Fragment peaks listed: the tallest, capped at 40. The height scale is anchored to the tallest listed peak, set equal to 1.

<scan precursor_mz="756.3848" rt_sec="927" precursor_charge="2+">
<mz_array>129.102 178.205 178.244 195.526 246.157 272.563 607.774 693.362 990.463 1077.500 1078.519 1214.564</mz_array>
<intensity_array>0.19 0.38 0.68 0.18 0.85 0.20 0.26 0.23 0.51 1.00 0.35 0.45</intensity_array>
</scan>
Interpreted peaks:
246.157  y2 +AR
990.463  y8
1077.500  y9 +S
1214.564  y10 +H
607.774  y10^2
Shortlist: {"ALLHSSHLYEDAR": "90%"}
Mass error: +1.5 ppm
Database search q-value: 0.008
Protein match: Uncharacterized protein (I4F81_012605, A0ACC3CJ65)
Measured neutral mass: 1510.755 Da

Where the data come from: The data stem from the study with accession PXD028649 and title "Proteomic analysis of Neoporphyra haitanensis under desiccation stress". The specimen is from Pyropia haitanensis. Conditions of this sample: material: thalli; treatment: desiccation to 5% relative water content. The digest was prepared with trypsin. MS instrument: Orbitrap Fusion Lumos | fragmentation: HCD.